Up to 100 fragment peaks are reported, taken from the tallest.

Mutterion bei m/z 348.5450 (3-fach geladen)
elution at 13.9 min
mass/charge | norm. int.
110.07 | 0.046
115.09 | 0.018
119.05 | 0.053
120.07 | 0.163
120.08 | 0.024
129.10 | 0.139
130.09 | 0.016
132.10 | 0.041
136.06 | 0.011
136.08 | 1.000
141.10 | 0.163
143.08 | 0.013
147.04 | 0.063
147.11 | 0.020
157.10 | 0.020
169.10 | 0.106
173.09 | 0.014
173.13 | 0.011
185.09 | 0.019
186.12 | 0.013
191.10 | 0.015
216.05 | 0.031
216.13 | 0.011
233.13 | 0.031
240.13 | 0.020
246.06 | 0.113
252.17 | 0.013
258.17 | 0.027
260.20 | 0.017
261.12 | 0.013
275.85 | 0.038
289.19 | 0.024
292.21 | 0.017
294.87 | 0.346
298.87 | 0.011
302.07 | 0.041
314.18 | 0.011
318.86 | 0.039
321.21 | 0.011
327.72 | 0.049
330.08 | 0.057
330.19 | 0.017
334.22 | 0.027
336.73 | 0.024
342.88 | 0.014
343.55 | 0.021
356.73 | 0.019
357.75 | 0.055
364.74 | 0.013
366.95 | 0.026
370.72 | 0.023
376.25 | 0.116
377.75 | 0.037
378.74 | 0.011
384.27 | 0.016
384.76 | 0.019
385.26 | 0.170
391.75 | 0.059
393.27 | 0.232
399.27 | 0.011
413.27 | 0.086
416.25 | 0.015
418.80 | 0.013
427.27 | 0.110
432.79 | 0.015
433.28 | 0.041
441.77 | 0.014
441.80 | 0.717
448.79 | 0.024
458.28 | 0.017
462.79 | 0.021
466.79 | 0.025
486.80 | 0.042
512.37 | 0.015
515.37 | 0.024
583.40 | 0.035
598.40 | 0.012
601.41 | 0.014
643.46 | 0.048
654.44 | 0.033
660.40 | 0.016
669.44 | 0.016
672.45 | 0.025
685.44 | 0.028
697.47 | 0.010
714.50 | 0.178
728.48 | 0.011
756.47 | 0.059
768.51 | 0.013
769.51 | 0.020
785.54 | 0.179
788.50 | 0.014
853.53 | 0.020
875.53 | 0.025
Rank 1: APSKSRLLAT
Reliability: probable
PTMs: none | Molecular formula: C45H82N14O14 | Precursor error: -0.3 ppm | Cleavages seen: 8 of 9 | Measured neutral mass: 1042.613 Da | Order not shown by the fragments: S5-R6
What each peak is:
mz,ion
120.07,y1
191.10,y2
660.40,y6
788.50,y7
875.53,y8
486.80,y9(2+)
169.10,b2
314.18,b6(2+)
370.72,b7(2+)
853.53,b8
427.27,b8(2+)
462.79,b9(2+)
173.09,y2-H2O
141.10,a2

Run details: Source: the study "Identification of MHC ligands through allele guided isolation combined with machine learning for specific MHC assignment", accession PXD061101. Species of origin: Homo sapiens. Experimental condition: strain: LP-1; material: cell line MHC class I immunopeptides; extract: sequential acetonitrile elution (mix). No protease was used to prepare these peptides. The peptide ions were fragmented by HCD; the mass spectrometer was Q Exactive.